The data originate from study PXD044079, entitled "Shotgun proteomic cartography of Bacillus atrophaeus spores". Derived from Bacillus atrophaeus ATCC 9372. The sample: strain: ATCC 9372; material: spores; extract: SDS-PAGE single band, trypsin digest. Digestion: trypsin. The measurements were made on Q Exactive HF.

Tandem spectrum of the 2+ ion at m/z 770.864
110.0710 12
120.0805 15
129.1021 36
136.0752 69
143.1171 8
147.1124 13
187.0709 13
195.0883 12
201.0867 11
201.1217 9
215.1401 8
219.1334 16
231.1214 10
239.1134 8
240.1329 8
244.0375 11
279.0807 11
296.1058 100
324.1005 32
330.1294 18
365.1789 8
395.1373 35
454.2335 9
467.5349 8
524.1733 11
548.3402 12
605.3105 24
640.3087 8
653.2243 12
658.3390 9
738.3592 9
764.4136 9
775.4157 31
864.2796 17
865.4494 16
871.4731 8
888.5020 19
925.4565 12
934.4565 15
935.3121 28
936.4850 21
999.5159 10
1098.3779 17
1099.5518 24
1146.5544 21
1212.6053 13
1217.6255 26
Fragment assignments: y2 +TV at 219.13, y5 +KEE at 605.31, y7 +GL at 775.42, y8 +L at 888.50, y11 +AEE at 1217.63, b2 +C(cam)Y at 324.10, b3 +A at 395.14, b4 +E at 524.17, b5 +E at 653.22, y2-H2O at 201.12, y8-NH3 at 871.47, a2 at 296.11, int AE at 201.09, int AEE at 330.13, Y immonium at 136.08
Interpretation: C(cam)YAEELGLKEETV
Assignment confidence: confident
Other candidates: none close
Theoretical neutral mass: 1539.7127 Da
Matched intensity: 49%
Backbone bonds with an ion: 7 of 12
Protein: Integrase phage SPbeta (BATR1942_07680, A0ABN3Z8P0)
Protein's organism: Bacillus atrophaeus
Observed mass: 1539.713 Da
Stretches of unproven order: C1-Y2, G7-L8, K9-E11, T12-V13